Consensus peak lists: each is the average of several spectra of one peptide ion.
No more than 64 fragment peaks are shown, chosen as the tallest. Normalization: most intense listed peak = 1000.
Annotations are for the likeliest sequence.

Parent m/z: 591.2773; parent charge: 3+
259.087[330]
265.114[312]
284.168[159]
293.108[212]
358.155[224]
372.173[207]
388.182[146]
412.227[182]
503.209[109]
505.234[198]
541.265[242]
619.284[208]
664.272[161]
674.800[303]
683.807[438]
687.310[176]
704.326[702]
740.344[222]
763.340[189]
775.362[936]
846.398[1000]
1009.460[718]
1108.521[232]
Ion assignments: 284.168 is y2 | 412.227 is y3 | 541.265 is y4 | 704.326 is y5 | 775.362 is y6 | 388.182 is y6^2 | 846.398 is y7 | 1009.460 is y8 | 505.234 is y8^2 | 1108.521 is y9 | 619.284 is y10^2 | 683.807 is y11^2 | 740.344 is y12^2 | 293.108 is b2 | 664.272 is b5 | 763.340 is b6 | 674.800 is y11-H2O^2 | 265.114 is a2 | 259.087 is EE internal | 358.155 is EEV internal | 372.173 is IEE internal
Proposed peptides:
* EYIEEVYAAYEQHK (almost certain)
Monoisotopic mass: 1770.8101 Da

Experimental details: The sample is from Zea mays. Precursor fragmentation: CID.